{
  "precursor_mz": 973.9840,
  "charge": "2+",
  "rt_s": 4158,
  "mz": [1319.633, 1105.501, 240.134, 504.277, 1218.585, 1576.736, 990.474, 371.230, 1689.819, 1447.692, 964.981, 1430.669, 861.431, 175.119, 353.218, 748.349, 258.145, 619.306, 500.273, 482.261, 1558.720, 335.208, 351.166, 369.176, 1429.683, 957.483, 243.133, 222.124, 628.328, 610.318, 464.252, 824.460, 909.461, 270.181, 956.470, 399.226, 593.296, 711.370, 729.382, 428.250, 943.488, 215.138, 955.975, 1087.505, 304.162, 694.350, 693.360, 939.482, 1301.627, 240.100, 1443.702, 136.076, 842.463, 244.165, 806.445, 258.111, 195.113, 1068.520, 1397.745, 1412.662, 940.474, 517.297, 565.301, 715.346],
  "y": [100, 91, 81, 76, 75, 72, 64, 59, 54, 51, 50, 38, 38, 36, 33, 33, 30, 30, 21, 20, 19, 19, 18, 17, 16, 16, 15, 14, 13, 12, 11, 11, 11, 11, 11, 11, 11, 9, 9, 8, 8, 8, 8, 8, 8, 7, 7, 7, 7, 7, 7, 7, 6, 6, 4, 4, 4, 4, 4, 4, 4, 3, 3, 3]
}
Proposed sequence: AK(cm)LEQTLDELEDSLER
How sure: low
Close rivals: (cm)-AKLEQTLDELEDSLER, very low
Same sequence; the site is what is uncertain.
Observed mass: 1945.953 Da
Marked peaks (first sequence): y1 175.119; y2 304.162; y4 504.277; y5 619.306; y6 748.349; y7 861.431; y8 990.474; y9 1105.501; y10 1218.585; y11 1319.633; y12 1447.692; y13 1576.736; y14 1689.819; b2 258.145; b3 371.230; b4 500.273; b5 628.328; b6 729.382; b7 842.463; b8 957.483; y11-18 1301.627; y12-18 1429.683; y12-17 1430.669; y12-18(2+) 715.346; y13-18 1558.720; b2-18 240.134; b3-18 353.218; b4-18 482.261; b5-18 610.318; b6-18 711.370; b7-18 824.460; b8-18 939.482; b9-18 1068.520; precursor-18(2+) 964.981; int. TL 215.138; int. EQ-18 240.100; int. LE 243.133; int. EQ 258.111

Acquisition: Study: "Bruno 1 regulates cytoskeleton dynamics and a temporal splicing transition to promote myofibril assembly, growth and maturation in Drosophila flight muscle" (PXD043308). Species of origin: Drosophila melanogaster. The sample: material: flight muscle. Digested with trypsin. MS instrument: Q Exactive HF | fragmentation: HCD.